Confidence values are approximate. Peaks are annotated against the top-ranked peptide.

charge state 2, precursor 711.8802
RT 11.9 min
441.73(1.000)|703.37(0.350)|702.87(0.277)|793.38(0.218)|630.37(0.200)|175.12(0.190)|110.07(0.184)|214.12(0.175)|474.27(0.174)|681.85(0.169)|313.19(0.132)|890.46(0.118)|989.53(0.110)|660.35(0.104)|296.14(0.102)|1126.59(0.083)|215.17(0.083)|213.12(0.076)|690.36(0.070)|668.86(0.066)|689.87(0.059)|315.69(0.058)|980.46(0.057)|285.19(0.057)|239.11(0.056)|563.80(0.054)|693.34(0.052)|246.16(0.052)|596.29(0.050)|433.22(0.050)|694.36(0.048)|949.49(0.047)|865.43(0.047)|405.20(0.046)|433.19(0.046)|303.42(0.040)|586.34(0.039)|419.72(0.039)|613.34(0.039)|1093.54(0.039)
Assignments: imm. H = 110.07, y1 = 175.12, b3 = 214.12, a4 = 285.19, b4 = 313.19, y7-NH3 2+ = 433.22, y7 2+ = 441.73, y4 = 474.27, y5-NH3 = 613.34, y5 = 630.37, b7-H2O = 660.35, prec-H2O 2+ = 702.87, prec-NH3 2+ = 703.37, b8 = 793.38, y7-NH3 = 865.43, b9 = 949.49, y8-NH3 = 980.46, y9-NH3 = 1093.54
Possible peptides: {"GGVVIDHDRPTTR": 0.99}
Mods: none
Elemental formula: C59H99N21O20
Calculated mass: 1421.7375 Da
Bond coverage: 6 of 12
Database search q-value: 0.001
Neutral mass: 1421.746 Da
Likely interfering peptide: SAHHVTVESVEAR (2+), giving y2 = 246.16, b3 = 296.14, b4 = 433.19, y8 = 890.46, y9 = 989.53, y10 = 1126.59

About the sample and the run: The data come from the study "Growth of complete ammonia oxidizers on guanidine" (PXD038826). The sample was taken from Candidatus Nitrospira inopinata. Cleaved with trypsin. Instrument and fragmentation method: Q Exactive HF, HCD.